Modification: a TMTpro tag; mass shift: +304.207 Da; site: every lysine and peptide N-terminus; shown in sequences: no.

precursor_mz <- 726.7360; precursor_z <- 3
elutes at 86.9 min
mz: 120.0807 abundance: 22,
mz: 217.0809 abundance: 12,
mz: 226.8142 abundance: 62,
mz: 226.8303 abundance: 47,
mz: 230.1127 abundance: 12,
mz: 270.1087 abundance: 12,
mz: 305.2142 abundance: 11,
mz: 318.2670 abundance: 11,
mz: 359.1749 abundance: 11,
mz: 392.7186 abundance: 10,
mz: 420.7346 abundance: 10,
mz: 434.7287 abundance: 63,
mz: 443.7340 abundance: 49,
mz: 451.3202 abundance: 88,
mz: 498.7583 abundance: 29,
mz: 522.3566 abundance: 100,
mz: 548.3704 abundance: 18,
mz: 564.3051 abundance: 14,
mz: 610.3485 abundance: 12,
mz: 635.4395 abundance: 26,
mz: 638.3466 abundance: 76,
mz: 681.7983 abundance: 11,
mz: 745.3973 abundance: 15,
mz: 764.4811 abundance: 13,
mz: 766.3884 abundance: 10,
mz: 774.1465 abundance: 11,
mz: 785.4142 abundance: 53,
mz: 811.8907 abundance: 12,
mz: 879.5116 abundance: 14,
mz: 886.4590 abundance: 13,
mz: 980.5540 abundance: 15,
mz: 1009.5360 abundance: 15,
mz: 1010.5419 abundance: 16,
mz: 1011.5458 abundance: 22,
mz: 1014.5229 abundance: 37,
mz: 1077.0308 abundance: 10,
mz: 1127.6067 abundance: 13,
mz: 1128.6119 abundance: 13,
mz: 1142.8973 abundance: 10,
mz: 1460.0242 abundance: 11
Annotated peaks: 451.3202 [y1+], 522.3566 [y2+], 635.4395 [y3+], 764.4811 [y4+], 879.5116 [y5+], 980.5540 [y6+], 638.3466 [b3+], 785.4142 [b4+], 886.4590 [b5+], 1014.5229 [b6+], 1127.6067 [b7+], 610.3485 [a3+], 217.0809 [int TD], 230.1127 [int TQ], 120.0807 [imm. F], 305.2142 [cleaved tag], 1128.6119 [b7+ iso1]
Leading candidate: EGFFTQLATDELAK
Certainty: high
Mods: only the fixed ones
Elemental formula: C87[13C]14H158N18[15N]4O30
Theoretical neutral mass: 2177.1865 Da
Bond coverage: 11 of 13
Residues whose order the peaks leave open: E1-F3

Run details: The protease used was trypsin. Measurements were performed with Orbitrap Fusion Lumos as the instrument.